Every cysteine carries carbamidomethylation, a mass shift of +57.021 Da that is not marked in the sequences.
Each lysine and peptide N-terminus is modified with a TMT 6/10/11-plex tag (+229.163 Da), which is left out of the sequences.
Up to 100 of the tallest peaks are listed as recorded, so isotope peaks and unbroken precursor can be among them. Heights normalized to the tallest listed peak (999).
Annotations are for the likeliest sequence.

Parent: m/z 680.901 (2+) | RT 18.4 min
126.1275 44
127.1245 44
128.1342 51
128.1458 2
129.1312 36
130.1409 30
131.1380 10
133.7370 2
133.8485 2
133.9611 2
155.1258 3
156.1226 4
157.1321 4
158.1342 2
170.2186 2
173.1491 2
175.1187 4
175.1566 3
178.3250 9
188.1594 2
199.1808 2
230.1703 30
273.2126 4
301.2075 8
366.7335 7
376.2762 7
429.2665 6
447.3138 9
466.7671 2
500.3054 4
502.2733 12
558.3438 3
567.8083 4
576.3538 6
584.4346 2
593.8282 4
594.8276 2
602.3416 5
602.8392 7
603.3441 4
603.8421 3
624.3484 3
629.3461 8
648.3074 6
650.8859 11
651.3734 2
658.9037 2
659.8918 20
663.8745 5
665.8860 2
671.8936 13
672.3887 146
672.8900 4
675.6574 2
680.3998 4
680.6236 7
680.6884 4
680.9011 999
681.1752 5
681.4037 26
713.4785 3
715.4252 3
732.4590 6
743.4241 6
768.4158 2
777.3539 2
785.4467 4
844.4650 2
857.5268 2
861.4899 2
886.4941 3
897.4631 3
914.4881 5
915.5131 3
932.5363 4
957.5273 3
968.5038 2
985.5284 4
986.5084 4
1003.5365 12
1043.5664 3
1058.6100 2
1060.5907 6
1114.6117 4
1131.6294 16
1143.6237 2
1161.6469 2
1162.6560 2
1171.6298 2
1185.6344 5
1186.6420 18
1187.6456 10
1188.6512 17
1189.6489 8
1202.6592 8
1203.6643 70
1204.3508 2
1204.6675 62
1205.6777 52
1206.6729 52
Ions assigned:
376.28 y_1 +K
447.31 y_2 +A
576.35 y_3 +E
732.46 y_4 +R
366.73 y_4²⁺
861.49 y_5 +E
932.54 y_6 +A
466.77 y_6²⁺
1060.59 y_7 +Q
301.21 b_1 +A
429.27 b_2 +Q
500.31 b_3 +A
629.35 b_4 +E
785.45 b_5 +R
914.49 b_6 +E
985.53 b_7 +A
558.34 y_3-H2O
715.43 y_4-NH3
844.47 y_5-NH3
915.51 y_6-NH3
1043.57 y_7-NH3
768.42 b_5-NH3
897.46 b_6-NH3
968.50 b_7-NH3
273.21 a_1
886.49 a_6
957.53 a_7
671.89 prec-H2O²⁺
672.39 prec-NH3²⁺
680.90 prec²⁺
230.17 intact tag
126.13 reporter ion
127.12 reporter ion
128.13 reporter ion
129.13 reporter ion
130.14 reporter ion
131.14 reporter ion
672.89 prec-NH3²⁺ M+1
681.40 prec²⁺ M+1
Call: AQAEREAK
Reliability: near certain, 99%
Backbone bonds with an ion: 7 of 7 | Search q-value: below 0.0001 | Protein: Plectin (PLEC, Q15149) | Organism: Homo sapiens | Observed mass: 1359.787 Da

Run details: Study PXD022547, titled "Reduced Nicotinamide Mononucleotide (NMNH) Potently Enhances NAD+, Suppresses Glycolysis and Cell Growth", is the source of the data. Derived from Homo sapiens. Sample details: material: cultured cells. Protease for the digest: trypsin. Instrument used: Orbitrap Fusion Lumos. Fragmentation used: HCD.